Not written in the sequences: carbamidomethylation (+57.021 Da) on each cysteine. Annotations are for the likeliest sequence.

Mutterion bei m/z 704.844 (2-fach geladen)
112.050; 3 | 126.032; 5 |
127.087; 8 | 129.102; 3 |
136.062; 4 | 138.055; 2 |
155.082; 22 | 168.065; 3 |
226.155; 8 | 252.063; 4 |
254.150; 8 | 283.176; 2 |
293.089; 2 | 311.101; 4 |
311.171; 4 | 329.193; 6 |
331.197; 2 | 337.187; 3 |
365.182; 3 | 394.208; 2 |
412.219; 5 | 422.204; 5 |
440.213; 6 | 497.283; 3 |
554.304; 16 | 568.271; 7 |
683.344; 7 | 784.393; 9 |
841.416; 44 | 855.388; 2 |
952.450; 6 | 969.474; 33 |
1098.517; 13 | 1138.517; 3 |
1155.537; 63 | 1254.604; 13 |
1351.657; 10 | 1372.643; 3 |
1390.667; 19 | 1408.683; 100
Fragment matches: {"y3 +GPR": 329.193, "y5 +PA": 497.283, "y6 +G": 554.304, "y7 +E": 683.344, "y8 +T": 784.393, "y9 +G": 841.416, "y10 +Q": 969.474, "y11 +E": 1098.517, "y12 +G": 1155.537, "y13 +V": 1254.604, "y14 +P": 1351.657, "b2 +GP": 155.082, "b3 +V": 254.150, "b4 +G": 311.171, "b5 +E": 440.213, "b6 +Q": 568.271, "b9 +GTE": 855.388, "y10-NH3": 952.450, "y12-NH3": 1138.517, "b5-H2O": 422.204, "a2": 127.087, "a3": 226.155, "a4": 283.176, "a5": 412.219, "p": 1408.683}
First choice: GPVGEQGTEGPAGPR - confident
Modifications: none; Backbone bonds with an ion: 11 of 14; Protein match: Fibrillar collagen NC1 domain-containing protein (A0A913YVW9); Protein positions: 2-16; Protein's organism: Exaiptasia diaphana; Precursor neutral mass: 1407.673 Da

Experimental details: The biological material was derived from Exaiptasia diaphana. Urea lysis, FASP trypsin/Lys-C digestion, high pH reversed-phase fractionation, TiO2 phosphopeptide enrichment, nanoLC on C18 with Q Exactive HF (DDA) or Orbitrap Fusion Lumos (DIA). Experimental condition: material: whole anemones; extract: TiO2 phosphopeptide enrichment after high pH fractionation. Peptides were generated by digestion with trypsin. Note that fragments of known charge are reported as if singly charged.